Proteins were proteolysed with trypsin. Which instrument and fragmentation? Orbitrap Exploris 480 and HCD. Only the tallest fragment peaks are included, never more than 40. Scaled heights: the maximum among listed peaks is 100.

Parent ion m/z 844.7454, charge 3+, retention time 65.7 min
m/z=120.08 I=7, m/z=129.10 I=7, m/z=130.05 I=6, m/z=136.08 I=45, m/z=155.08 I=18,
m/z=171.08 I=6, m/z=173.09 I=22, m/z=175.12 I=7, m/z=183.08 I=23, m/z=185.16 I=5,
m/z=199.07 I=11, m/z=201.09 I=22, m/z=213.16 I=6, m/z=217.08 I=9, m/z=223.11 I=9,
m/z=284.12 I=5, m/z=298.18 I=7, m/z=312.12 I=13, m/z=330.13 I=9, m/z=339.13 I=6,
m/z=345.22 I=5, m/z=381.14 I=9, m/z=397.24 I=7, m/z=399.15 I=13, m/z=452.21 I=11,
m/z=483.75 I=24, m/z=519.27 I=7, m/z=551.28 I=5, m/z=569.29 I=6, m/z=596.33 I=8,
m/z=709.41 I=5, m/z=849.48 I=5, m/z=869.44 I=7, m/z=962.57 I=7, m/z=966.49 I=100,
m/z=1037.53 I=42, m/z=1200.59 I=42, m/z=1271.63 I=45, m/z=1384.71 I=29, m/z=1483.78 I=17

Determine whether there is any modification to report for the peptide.
Yes, the peptide has carbamidomethylation on C17.

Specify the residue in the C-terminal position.
The residue is arginine (R).

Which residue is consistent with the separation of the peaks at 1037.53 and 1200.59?
The gap equals 163.06 and corresponds to tyrosine (Y), which has a residue mass of 163.06.

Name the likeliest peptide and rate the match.
1. EAESYDGPSIVIAYAPC(cam)INHGIR - 99%

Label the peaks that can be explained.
{"136.08": "imm(Y)", "155.08": "int GP", "173.09": "a2", "175.12": "y1", "183.08": "b2-H2O", "185.16": "int IV-CO", "199.07": "int ES-H2O", "201.09": "b2", "213.16": "int IV", "217.08": "int ES", "298.18": "int PSI", "312.12": "b3-H2O", "330.13": "b3", "345.22": "y3", "397.24": "int PSIV", "399.15": "b4-H2O", "483.75": "y8^2+", "519.27": "y9^2+", "596.33": "y5", "709.41": "y6", "869.44": "y7", "966.49": "y8", "1037.53": "y9", "1200.59": "y10", "1271.63": "y11", "1384.71": "y12", "1483.78": "y13"}

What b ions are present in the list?
b2 and b3.

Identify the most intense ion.
m/z 966.49 is labelled y8, which refers to the last 8 residues (PCINHGIR), charge 1+.

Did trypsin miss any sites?
No missed sites.

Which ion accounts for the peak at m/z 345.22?
Assignment for m/z 345.22: y3, i.e. the last 3 residues (GIR), charge 1+.